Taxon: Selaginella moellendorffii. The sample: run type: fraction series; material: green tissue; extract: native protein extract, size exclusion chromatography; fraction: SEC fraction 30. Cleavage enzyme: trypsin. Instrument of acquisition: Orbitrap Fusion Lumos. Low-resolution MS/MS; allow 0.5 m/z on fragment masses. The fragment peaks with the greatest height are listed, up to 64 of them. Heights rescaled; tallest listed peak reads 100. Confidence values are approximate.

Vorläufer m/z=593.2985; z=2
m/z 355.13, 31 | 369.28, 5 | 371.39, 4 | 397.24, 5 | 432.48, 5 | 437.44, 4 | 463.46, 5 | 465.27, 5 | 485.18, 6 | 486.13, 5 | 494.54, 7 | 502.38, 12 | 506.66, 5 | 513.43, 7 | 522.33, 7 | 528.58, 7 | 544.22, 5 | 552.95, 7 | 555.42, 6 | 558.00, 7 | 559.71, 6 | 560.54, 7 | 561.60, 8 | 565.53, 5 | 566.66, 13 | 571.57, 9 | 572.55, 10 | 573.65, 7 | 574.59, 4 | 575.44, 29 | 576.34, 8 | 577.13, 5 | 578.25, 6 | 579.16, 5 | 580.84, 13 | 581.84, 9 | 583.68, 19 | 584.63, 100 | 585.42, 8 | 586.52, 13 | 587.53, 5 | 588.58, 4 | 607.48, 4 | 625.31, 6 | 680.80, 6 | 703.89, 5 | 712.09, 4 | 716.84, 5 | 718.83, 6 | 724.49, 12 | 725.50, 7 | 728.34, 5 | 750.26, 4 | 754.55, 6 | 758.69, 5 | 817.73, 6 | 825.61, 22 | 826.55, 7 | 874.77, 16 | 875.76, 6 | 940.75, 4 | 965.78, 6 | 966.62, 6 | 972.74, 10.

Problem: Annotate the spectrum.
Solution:
- y4, 432.48
- y5 +E, 561.60
- y6 +Y, 724.49
- y7 +T, 825.61
- y8 +F, 972.74
- b7, 754.55
- b6-H2O, 607.48
- parent-H2O 2+, 584.63
- y6 isotope, 725.50
- y7 isotope, 826.55

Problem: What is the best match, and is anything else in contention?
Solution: AAAFTYEGVTR
How sure: firm, 99%